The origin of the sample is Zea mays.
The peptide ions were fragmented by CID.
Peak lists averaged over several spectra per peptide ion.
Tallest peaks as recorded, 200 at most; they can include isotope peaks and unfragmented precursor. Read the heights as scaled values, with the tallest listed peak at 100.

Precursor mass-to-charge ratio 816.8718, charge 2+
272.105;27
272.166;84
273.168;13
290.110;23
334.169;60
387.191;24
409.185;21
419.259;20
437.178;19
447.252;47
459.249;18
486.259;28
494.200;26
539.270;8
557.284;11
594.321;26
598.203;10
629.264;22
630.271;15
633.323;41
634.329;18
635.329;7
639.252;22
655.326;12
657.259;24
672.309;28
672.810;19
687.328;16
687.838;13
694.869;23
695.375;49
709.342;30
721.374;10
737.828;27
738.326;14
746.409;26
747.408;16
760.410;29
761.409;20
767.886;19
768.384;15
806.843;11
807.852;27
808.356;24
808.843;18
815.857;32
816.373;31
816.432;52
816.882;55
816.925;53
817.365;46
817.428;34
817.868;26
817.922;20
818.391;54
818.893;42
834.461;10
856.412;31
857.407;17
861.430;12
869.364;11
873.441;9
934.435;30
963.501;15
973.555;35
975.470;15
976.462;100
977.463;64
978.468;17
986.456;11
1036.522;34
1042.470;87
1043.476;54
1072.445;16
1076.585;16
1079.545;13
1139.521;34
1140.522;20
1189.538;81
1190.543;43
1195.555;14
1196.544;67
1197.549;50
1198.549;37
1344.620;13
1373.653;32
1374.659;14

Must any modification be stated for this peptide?
Yes. The peptide carries the following: deamidation on N7.

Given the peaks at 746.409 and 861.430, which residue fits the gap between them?
The residue matching the gap of 115.021 is aspartate (D), residue mass 115.027.

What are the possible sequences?
GTMFGYN(+0.98)DLFVDPR
Confidence: very high, 99%

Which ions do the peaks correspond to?
272.105  b3-H2O
272.166  y2
273.168  y2 isotope
290.110  b3
387.191  y3
409.185  a4
437.178  b4
486.259  y4
494.200  b5
629.264  a6
630.271  a6 isotope
633.323  y5
634.329  y5 isotope
635.329  y5 2nd isotope
639.252  b6-H2O
657.259  b6
672.309  y11++
672.810  y11++ isotope
737.828  y12++
738.326  y12++ isotope
746.409  y6
747.408  y6 isotope
807.852  p-H2O++
808.356  p-H2O++ isotope
861.430  y7
976.462  y8
977.463  y8 isotope
978.468  y8 2nd isotope
1139.521  y9
1140.522  y9 isotope
1196.544  y10
1197.549  y10 isotope
1198.549  y10 2nd isotope

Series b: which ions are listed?
b3, b4, b5 and b6.